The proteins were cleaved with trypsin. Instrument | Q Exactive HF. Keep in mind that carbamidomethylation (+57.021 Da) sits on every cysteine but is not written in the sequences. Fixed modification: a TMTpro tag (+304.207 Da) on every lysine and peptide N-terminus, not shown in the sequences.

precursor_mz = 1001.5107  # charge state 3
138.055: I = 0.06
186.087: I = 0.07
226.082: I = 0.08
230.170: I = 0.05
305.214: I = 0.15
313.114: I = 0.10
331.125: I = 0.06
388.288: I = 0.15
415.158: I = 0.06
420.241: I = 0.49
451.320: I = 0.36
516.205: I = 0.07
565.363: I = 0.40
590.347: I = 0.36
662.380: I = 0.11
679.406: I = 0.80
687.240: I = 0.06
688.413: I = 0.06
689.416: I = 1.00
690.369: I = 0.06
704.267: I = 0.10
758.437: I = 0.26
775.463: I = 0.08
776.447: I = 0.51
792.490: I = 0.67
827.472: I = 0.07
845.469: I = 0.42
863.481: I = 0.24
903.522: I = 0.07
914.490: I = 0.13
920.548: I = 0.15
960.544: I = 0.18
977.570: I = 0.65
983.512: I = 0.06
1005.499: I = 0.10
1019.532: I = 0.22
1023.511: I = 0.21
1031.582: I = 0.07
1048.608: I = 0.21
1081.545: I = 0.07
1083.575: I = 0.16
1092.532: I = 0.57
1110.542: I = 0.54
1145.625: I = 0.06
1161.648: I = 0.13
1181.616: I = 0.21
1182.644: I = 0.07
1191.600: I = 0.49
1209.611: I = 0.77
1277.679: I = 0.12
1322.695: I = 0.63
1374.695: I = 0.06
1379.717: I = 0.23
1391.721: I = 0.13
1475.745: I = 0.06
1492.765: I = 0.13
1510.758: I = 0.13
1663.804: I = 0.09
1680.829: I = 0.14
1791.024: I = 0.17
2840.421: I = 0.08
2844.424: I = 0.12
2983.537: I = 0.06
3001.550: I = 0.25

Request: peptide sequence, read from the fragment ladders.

In neutral form, the 3+ precursor at m/z 1001.5107 has a mass of 3001.510 Da.

For the y series, read from the C-terminus and start from water plus a proton (19.018):
y1 451.320: +432.302 = K(+304.21)
y2 565.363: +114.043 = N
y3 679.406: +114.043 = N
y4 792.490: +113.084 = L/I
y5 920.548: +128.058 = Q
y6 977.570: +57.022 = G
y7 1048.608: +71.038 = A
y9 1277.679: +229.071 = a gap that fits D + N (order open)
y10 1391.721: +114.042 = N
y11 1492.765: +101.044 = T
y13 1680.829: +188.064 = a gap that fits G + M, or S + T (order open)
From the final y ion to the full peptide (MH+): 1321.69 = a gap of unknown composition

b series, read from the N-terminus, beginning at a proton (1.007):
b1 420.241: +419.234 = tentatively D, after taking off the terminal +304.21
b3 590.347: +170.106 = a gap that fits A + V, or G + L/I (order open)
b4 689.416: +99.069 = V
b5 776.447: +87.031 = S
b6 863.481: +87.034 = S
b7 1023.511: +160.030 = C(+57.02)
b8 1110.542: +87.031 = S
b9 1209.611: +99.069 = V
b10 1322.695: +113.084 = L/I
b11 1379.717: +57.022 = G
b12 1510.758: +131.041 = M

From these steps alone: [419.234][170.106]VSSCSVLGMTN[229.071]AGQLNNK. Any L could be I.

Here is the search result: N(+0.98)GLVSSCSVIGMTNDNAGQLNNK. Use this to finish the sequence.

- (+304.21)-N(+0.98): calculated 419.234, observed 419.234
- GL: calculated 170.106, observed 170.106
- DN: calculated 229.070, observed 229.071
Peptide mass: 3001.509 Da (calculated).

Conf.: 0.99
Fragment matches: b(4) = 689.416 | y(3) = 679.406 | b(9) = 1209.611 | y(4) = 792.490 | y(6) = 977.570 | b(10) = 1322.695 | b(8)-H2O = 1092.532 | b(8) = 1110.542 | b(5) = 776.447 | b(1) = 420.241 | b(9)-H2O = 1191.600 | b(6)-H2O = 845.469 | y(2) = 565.363 | b(3) = 590.347 | y(1) = 451.320 | b(5)-H2O = 758.437 | b(6) = 863.481 | b(11) = 1379.717 | y(7) = 1048.608 | b(7) = 1023.511 | a(9) = 1181.616 | y(6)-NH3 = 960.544 | y(5) = 920.548 | tag ion = 305.214 | y(13) = 1680.829 | y(11) = 1492.765 | y(10) = 1391.721 | b(12) = 1510.758 | y(9) = 1277.679 | y(3)-NH3 = 662.380 | int. TND-H2O = 313.114 | b(7)-H2O = 1005.499 | y(13)-NH3 = 1663.804 | y(4)-NH3 = 775.463 | y(5)-NH3 = 903.522 | int. NA = 186.087 | y(7)-NH3 = 1031.582 | int. NDNA = 415.158 | int. TND = 331.125 | y(8)-NH3 = 1145.625 | y(11)-NH3 = 1475.745 | y(10)-NH3 = 1374.695